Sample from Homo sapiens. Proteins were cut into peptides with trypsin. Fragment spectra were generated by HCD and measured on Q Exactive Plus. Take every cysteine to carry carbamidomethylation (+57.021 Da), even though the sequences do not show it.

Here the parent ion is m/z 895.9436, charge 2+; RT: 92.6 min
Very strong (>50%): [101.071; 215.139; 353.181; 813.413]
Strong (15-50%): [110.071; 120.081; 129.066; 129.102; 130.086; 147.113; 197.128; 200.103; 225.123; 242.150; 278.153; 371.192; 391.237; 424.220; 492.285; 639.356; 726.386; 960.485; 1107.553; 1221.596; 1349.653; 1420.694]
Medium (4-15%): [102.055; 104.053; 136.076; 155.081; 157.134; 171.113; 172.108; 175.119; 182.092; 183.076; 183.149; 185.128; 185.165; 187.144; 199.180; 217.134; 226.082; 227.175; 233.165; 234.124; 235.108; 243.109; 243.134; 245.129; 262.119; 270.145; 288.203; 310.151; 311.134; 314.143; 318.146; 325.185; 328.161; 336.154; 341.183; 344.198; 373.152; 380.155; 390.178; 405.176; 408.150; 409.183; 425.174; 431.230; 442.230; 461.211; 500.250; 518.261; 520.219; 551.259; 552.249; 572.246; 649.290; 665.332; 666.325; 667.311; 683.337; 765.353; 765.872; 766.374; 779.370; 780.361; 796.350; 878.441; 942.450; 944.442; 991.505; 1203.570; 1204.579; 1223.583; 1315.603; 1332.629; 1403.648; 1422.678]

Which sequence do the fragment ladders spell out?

The precursor ion at m/z 895.9436 carries charge 2+, so its neutral mass is 1789.873 Da.

y ions, from the C-terminus, starting at water plus a proton (19.018):
y1 147.113: +128.095 = K
y2 278.153: +131.040 = M
y3 391.237: +113.084 = L/I
y4 492.285: +101.048 = T
y5 639.356: +147.071 = F
y6 726.386: +87.030 = S
y7 813.413: +87.027 = S
y8 960.485: +147.072 = F
y9 1107.553: +147.068 = F
y10 1221.596: +114.043 = N
y11 1349.653: +128.057 = Q
y12 1420.694: +71.041 = A
Delta (MH+ - last y): 370.19 = an unresolved gap

Start at 1.007 (a proton) and follow the b series from the N-terminus:
b2 243.134: +242.127 = a mass that would fit E + L/I, or K + N
b3 371.192: +128.058 = Q
b4 442.230: +71.038 = A

From these steps alone: [242.127]QAQNFFSSFTLMK. Each L may be isoleucine.

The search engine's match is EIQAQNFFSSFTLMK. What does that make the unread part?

The gap of 242.127 is EI, calculated 242.127.
Whole peptide: calculated 1789.871 Da, measured 1789.873.

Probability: 99%
Fragment annotation:
imm(Q) 101.071
a1 102.055
imm(M) 104.053
imm(F) 120.081
y1-H2O 129.102
y1-NH3 130.086
y1 147.113
internal QA-CO 172.108
internal QA 200.103
a2 215.139
b2-H2O 225.123
internal NF-CO 234.124
internal FS 235.108
internal IQ 242.150
internal QN 243.109
b2 243.134
internal LM 245.129
internal NF 262.119
y2 278.153
internal AQN 314.143
internal SFT-H2O 318.146
internal QAQ 328.161
internal SFT 336.154
b3-H2O 353.181
b3 371.192
internal QNF 390.178
y3 391.237
internal NFF 409.183
b4-H2O 424.220
b4 442.230
internal AQNF 461.211
y4 492.285
y5 639.356
b6-H2O 666.325
y6 726.386
y13-H2O^2 765.872
y13-H2O^2+i 766.374
y7 813.413
y8 960.485
y9 1107.553
y10-NH3 1204.579
y10 1221.596
y11-NH3 1332.629
y11 1349.653
y12 1420.694